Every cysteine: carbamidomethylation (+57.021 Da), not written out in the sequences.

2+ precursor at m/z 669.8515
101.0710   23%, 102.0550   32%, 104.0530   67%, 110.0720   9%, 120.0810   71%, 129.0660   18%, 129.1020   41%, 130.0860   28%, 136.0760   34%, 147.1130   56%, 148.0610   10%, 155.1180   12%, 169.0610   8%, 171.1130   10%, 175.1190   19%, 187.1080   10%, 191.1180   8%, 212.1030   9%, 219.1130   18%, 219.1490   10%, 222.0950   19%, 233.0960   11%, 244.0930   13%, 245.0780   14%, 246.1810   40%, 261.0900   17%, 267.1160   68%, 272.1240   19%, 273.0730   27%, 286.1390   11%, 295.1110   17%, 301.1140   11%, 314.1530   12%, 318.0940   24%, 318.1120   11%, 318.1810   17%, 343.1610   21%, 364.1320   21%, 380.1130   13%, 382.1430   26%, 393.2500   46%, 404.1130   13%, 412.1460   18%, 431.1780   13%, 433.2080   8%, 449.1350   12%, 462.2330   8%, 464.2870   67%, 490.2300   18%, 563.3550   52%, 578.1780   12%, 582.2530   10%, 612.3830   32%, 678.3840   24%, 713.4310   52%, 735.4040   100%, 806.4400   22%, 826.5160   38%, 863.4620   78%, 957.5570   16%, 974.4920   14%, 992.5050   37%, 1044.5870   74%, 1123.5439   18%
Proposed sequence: MYSMITPNILR (0.99)
PTMs: none; Chemical formula: C59H99N15O16S2; Mass error: +3.6 ppm; Organism: Bos taurus; Measured neutral mass: 1337.688 Da; Residues whose order the peaks leave open: M1-Y2, P7-L10
Labelled peaks:
  104.05 imm(M)
  136.08 imm(Y)
  175.12 y1
  267.12 a2
  295.11 b2
  364.13 b3-H2O
  382.14 b3
  612.38 y5
  713.43 y6
  826.52 y7
  957.56 y8
  1044.59 y9

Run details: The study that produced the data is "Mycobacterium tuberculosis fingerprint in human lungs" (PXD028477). The study covers Homo sapiens and Mycobacterium tuberculosis H37Rv. The sample: material: exhaled breath condensate; extract: total protein, trypsin digest. Digestion of the proteins employed trypsin. Which instrument? Q Exactive HF-X.